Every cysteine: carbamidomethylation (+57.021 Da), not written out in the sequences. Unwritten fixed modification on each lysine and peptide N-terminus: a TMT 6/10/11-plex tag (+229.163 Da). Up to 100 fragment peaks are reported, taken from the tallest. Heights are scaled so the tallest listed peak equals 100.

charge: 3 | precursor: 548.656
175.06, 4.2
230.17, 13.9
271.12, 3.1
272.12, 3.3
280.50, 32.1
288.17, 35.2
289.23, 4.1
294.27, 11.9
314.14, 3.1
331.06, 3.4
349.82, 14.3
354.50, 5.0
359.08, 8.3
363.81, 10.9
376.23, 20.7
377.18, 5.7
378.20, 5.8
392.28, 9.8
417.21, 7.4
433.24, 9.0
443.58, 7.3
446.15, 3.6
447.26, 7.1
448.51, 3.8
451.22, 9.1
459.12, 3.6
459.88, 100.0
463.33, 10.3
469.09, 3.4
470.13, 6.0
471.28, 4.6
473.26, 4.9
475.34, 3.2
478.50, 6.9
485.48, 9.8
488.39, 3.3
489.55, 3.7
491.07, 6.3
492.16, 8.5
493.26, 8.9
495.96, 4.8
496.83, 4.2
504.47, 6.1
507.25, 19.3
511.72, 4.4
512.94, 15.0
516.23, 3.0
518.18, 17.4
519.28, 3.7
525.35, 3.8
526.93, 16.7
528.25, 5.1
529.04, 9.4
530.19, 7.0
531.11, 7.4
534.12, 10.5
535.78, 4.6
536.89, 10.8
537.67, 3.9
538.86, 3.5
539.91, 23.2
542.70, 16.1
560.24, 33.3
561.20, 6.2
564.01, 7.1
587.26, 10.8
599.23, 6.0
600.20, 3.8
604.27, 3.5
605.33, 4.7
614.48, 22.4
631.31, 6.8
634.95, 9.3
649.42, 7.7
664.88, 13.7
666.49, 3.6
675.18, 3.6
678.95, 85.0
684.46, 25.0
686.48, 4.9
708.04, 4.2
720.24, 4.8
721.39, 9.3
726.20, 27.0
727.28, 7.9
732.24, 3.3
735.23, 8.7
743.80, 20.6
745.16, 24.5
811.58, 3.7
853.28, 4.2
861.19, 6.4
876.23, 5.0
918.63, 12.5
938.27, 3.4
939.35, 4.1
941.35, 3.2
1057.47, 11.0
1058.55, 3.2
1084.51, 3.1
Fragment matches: {"y1": 175.06, "y2": 288.17, "b1^2+": 294.27, "b3^2+": 392.28, "y3": 417.21, "b4^2+": 485.48, "precursor-18^3+": 542.70, "b1": 587.26, "b6^2+": 614.48, "y5": 675.18, "b7^2+": 678.95, "b2": 684.46, "b8^2+": 735.23, "y8": 1057.47, "y8 isotope": 1058.55}
Best candidate: KPVWEEELR (prob. 0.95)
PTMs: only the fixed ones
Elemental formula: C70[13C]8H124N16[15N]2O20
Explained intensity: 25%
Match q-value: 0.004
Species: Homo sapiens
Residues the ladder does not order: none

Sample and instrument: Species of origin: Homo sapiens. The sample: material: cells (streptavidin-enriched proximity-labeled proteins); genotype: doxycycline-inducible AT1R-APEX overexpression; extract: biotin-streptavidin enrichment; method: TMT multiplexed labeling, Orbitrap. The digestion used trypsin. Fragmentation type: CID. Expect fragment mass errors of up to 0.5 m/z.